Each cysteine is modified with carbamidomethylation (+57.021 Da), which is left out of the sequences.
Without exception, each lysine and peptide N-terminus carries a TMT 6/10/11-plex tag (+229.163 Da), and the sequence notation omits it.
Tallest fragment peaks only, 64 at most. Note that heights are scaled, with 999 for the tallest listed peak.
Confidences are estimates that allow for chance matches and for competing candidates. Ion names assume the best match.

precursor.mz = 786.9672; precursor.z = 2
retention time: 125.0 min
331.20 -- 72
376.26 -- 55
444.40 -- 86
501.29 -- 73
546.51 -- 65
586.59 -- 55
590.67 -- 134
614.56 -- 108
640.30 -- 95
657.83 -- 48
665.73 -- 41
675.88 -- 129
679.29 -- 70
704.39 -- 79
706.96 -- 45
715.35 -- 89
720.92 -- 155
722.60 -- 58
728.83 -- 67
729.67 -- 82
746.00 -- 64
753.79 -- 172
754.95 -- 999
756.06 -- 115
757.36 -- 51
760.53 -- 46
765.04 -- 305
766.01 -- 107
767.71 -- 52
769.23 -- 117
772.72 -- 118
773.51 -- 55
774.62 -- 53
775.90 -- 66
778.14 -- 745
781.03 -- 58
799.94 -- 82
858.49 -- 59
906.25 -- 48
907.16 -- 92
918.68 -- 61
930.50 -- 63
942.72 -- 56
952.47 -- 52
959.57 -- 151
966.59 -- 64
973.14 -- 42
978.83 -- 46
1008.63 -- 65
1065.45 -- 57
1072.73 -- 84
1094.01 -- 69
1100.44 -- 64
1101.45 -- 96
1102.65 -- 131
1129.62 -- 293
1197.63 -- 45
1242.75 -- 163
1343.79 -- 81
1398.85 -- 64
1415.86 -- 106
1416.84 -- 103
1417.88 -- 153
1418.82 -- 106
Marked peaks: 778.14: parent-H2O++, 1129.62: y11, 1242.75: y12, 959.57: y9, 614.56: b4, 715.35: b5, 444.40: b2, 1072.73: y10, 501.29: b3, 331.20: b1, 1398.85: b12, 930.50: b7, 858.49: y8, 757.36: y7, 1197.63: b10-NH3
Hits:
  TIGLTTNGINLAR (prob. 99%)
Modifications: only the fixed ones
Calculated mass: 1571.9198 Da
Intensity explained: 30%
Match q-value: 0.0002
Protein's organism: Mus musculus
Residues the ladder does not order: G8-A12

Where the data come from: Sample origin: Mus musculus. Sample conditions: strain: NIH3T3; material: cell lysate; extract: biotinylated 20(S)-hydroxycholesterol probe pulldown; method: TMT6plex labelling, real-time search. Peptides were generated by digestion with trypsin. MS/MS fragmentation: CID. Fragment tolerance: 0.5 m/z.